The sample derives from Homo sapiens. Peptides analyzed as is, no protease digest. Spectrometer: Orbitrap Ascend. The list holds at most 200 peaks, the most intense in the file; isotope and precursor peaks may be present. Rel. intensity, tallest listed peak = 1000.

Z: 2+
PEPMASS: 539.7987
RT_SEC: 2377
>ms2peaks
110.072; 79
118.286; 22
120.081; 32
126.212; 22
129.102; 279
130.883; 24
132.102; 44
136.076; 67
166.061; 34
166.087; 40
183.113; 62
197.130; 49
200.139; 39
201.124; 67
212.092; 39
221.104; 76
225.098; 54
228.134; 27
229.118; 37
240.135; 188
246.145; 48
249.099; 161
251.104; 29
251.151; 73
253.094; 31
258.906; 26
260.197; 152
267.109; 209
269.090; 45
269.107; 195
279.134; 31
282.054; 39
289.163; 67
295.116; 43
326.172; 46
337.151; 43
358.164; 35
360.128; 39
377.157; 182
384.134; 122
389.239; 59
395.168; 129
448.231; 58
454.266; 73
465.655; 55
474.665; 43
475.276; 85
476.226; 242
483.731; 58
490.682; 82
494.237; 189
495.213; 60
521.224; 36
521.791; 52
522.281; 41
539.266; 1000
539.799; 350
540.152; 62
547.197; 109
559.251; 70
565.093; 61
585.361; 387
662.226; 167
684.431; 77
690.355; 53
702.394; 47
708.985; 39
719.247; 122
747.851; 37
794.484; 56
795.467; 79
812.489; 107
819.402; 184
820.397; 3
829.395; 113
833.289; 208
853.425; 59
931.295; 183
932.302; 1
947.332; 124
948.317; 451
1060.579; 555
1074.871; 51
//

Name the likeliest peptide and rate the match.
1. EHQVPVEKL: very strong

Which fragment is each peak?
y5+ = 585.361 | p++ = 539.799 | b4-H2O+ = 476.226 | b2+ = 267.109 | b4+ = 494.237 | b7+ = 819.402 | b3-H2O+ = 377.157 | b2-H2O+ = 249.099 | y2+ = 260.197 | b3+ = 395.168 | y7+ = 812.489 | y8++ = 475.276 | y7-NH3+ = 795.467 | imm(H) = 110.072 | y6+ = 684.431 | int(PVEK) = 454.266 | y3+ = 389.239 | y7-H2O+ = 794.484 | b6+ = 690.355 | int(PVE) = 326.172 | y1+ = 132.102
Probable second peptide in the scan: MHDYDGNNL/2 at m/z 539.72, with y2+ = 246.145 | b2+ = 269.107 | b3+ = 384.134 | b4+ = 547.197 | b5+ = 662.226 | b6+ = 719.247 | b7+ = 833.289 | b8+ = 947.332